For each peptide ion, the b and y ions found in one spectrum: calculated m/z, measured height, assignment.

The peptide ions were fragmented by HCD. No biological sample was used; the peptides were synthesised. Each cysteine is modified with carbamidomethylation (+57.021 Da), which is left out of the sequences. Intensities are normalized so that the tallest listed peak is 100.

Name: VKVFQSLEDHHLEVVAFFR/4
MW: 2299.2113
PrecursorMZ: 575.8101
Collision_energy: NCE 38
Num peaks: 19
175.1190 60 y1
228.1707 22 b2
322.1874 19 y2
327.2391 14 b3
469.2558 42 y3
540.2929 100 y4
559.3113 5 y9++
627.8408 13 y10++
639.3613 48 y5
660.8384 10 b11++
689.3981 6 b6
717.3804 12 b12++
738.4297 30 y6
781.9017 18 b13++
849.9335 5 y14++
867.4723 35 y7
980.5564 43 y8
1117.6152 26 y9
1183.6106 5 b10

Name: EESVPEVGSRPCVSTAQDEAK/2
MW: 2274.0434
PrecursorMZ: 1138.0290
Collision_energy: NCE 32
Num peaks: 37
147.1128 18 y1
218.1499 35 y2
259.0925 20 b2
346.1245 41 b3
347.1925 26 y3
445.1929 9 b4
462.2195 21 y4
542.2457 3 b5
590.2780 11 y5
661.3151 12 y6
671.2883 2 b6
753.3543 4 y14++
762.3629 7 y7
770.3567 2 b7
802.8885 15 y15++
807.8751 9 b15++
843.3936 6 b16++
849.3948 15 y8
907.4229 15 b17++
915.9362 100 y17++
948.4633 2 y9
965.4704 13 y18++
1008.9864 20 y19++
1064.9762 3 b20++
1070.5112 11 b10
1073.5077 7 y20++
1205.5466 13 y11
1426.6631 5 b13
1448.6798 4 y13
1505.7013 15 y14
1513.6952 4 b14
1604.7697 5 y15
1614.7428 17 b15
1685.7799 14 b16
1813.8385 15 b17
1830.8651 37 y17
1928.8655 10 b18

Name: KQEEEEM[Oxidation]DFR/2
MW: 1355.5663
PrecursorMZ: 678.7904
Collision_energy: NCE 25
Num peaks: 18
175.1190 5 y1
257.1608 7 b2
322.1874 100 y2
386.2034 6 b3
437.2143 3 y3
515.2460 4 b4
584.2497 4 y4
614.7430 15 y9++
644.2886 4 b5
713.2923 9 y5
773.3312 3 b6
842.3349 9 y6
920.3666 1 b7
971.3775 19 y7
1035.3936 55 b8
1100.4200 28 y8
1182.4619 1 b9
1228.4786 23 y9

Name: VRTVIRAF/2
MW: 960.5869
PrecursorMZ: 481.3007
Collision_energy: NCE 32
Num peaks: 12
166.0863 27 y1
237.1234 15 y2
256.1768 14 b2
357.2245 4 b3
363.2427 58 b6++
393.2245 9 y3
398.7612 15 b7++
431.7665 14 y7++
456.2929 25 b4
506.3085 19 y4
569.3770 27 b5
706.4246 100 y6

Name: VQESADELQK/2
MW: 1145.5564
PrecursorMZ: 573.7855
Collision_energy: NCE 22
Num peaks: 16
147.1128 4 y1
228.1343 67 b2
275.1714 2 y2
357.1768 16 b3
388.2554 2 y3
444.2089 3 b4
515.2460 12 b5
517.2980 3 y4
524.2513 24 y9++
630.2729 1 b6
632.3250 6 y5
703.3621 8 y6
790.3941 25 y7
919.4367 100 y8
1000.4582 3 b9
1047.4952 2 y9

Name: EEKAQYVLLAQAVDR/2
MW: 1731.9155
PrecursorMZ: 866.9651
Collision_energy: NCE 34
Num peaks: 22
175.1190 68 y1
259.0925 7 b2
290.1459 9 y2
387.1874 8 b3
389.2143 7 y3
458.2245 34 b4
460.2514 16 y4
586.2831 12 b5
588.3100 18 y5
659.3471 60 y6
737.9225 13 y13++
749.3464 6 b6
772.4312 61 y7
848.4149 4 b7
885.5153 100 y8
961.4989 2 b8
984.5837 86 y9
1145.6201 1 b10
1147.6470 94 y10
1275.7056 63 y11
1346.7427 67 y12
1474.8376 3 y13

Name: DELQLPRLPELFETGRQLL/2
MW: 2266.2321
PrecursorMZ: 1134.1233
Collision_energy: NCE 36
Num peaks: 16
245.0768 14 b2
358.1609 10 b3
486.2195 10 b4
599.3035 7 b5
687.4148 17 y6
834.9752 17 y14++
852.4574 7 b7
891.5173 7 y15++
948.0047 14 b16++
955.5466 3 y16++
965.5414 7 b8
1012.0886 34 y17++
1068.5760 7 b18++
1076.6099 100 y9
1191.6368 7 b10
1302.7052 14 y11

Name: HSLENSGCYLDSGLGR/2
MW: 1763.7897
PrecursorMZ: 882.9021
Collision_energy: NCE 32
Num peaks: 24
175.1190 21 y1
225.0982 96 b2
232.1404 9 y2
338.1823 16 b3
402.2459 7 y4
467.2249 21 b4
489.2780 100 y5
581.2678 12 b5
604.3049 20 y6
668.2998 6 b6
717.3890 14 y7
880.4523 18 y8
885.3519 5 b8
1040.4829 15 y9
1048.4153 5 b9
1097.5044 36 y10
1161.4994 7 b10
1184.5365 35 y11
1276.5262 13 b11
1298.5793 49 y12
1420.5797 4 b13
1427.6219 39 y13
1540.7061 60 y14
1627.7380 47 y15

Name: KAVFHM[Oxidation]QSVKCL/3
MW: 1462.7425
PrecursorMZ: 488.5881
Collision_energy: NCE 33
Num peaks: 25
132.1019 18 y1
200.1394 5 b2
292.1326 100 y2
292.1712 24 b5++
299.2078 5 b3
365.6889 13 b6++
420.2275 38 y3
429.7182 7 b7++
441.2146 9 y7++
446.2762 11 b4
509.7440 18 y8++
519.2960 9 y4
522.7684 9 b9++
583.2783 9 y9++
583.3351 13 b5
586.8159 5 b10++
606.3279 18 y5
632.8125 18 y10++
666.8312 4 b11++
668.3311 40 y11++
734.3865 9 y6
881.4219 7 y7
945.4611 2 b8
1018.4808 4 y8
1044.5295 9 b9

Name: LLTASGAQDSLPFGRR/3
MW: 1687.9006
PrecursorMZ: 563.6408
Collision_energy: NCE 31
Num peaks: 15
175.1190 3 y1
227.1754 11 b2
316.6850 2 y5++
328.2231 2 b3
416.7430 11 y7++
474.2565 1 y8++
538.2858 2 y9++
573.8044 2 y10++
602.3151 11 y11++
632.3627 3 y5
645.8311 31 y12++
681.3497 23 y13++
731.8735 100 y14++
788.4155 11 y15++
832.4788 4 y7

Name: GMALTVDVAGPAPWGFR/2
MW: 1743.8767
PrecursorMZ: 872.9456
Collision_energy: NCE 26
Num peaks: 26
175.1190 3 y1
189.0692 4 b2
260.1064 23 b3
322.1874 2 y2
373.1904 8 b4
379.2088 9 y3
474.2381 10 b5
565.2881 1 y4
573.3065 7 b6
662.3409 23 y5
686.8541 2 y13++
688.3334 8 b7
733.3780 1 y6
743.3961 2 y14++
787.4019 9 b8
830.4308 47 y7
858.4390 8 b9
887.4523 100 y8
915.4604 4 b10
958.4894 75 y9
1057.5577 19 y10
1083.5503 2 b12
1172.5847 49 y11
1271.6531 22 y12
1372.7008 20 y13
1485.7849 1 y14

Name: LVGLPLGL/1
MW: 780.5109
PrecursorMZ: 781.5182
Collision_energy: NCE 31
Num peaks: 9
213.1598 9 b2
270.1812 31 b3
302.2074 8 y3
383.2653 4 b4
399.2602 100 y4
480.3181 5 b5
512.3442 3 y5
569.3657 2 y6
593.4021 3 b6